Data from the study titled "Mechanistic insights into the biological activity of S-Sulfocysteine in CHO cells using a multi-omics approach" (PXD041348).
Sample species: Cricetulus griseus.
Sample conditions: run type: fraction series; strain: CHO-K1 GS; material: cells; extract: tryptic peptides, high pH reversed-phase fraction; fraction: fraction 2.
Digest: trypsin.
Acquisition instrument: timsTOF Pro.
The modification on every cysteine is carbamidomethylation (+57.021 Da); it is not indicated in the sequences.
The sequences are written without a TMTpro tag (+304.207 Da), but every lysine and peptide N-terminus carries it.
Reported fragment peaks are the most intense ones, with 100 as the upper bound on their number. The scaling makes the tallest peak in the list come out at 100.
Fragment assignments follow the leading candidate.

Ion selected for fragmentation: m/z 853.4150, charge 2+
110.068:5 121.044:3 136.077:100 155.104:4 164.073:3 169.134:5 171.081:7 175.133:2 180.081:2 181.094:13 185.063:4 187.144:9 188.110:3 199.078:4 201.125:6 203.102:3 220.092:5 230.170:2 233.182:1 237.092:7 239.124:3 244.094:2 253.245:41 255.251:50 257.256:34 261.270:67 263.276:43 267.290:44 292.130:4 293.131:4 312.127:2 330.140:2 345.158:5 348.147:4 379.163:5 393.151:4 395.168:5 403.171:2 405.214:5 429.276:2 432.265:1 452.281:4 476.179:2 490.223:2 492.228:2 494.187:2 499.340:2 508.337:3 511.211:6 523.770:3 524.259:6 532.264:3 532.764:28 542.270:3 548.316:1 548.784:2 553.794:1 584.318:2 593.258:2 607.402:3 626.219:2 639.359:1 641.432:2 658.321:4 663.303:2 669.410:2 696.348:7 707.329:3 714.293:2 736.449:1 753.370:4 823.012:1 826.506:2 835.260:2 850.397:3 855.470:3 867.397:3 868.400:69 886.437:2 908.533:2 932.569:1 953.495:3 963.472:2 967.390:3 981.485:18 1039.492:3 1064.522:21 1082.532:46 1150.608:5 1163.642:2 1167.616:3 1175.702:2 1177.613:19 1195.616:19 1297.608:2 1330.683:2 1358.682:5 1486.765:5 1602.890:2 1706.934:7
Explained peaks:
220.092	y2
348.147	y3
511.211	y4
452.281	b1
696.348	b3
753.370	b4
868.400	b5
981.485	b6
1082.532	b7
1195.616	b8
1358.682	b9
330.140	y3-H2O
494.187	y4-NH3
707.329	y6-H2O
850.397	b5-H2O
963.472	b6-H2O
1064.522	b7-H2O
1177.613	b8-H2O
1167.616	a8
1330.683	a9
379.163	YQS internal
405.214	LYQ internal
136.077	Imm-Y
Top hit: FEDGDLTLYQSN
Chance of being right: 0.99
Formula: C69[13C]7H113N15[15N]2O27
Share of listed intensity explained: 40%
Backbone bonds with an ion: 9 of 11
Observed mass: 1704.815 Da
Stretches of unproven order: E2-D3, S11-N12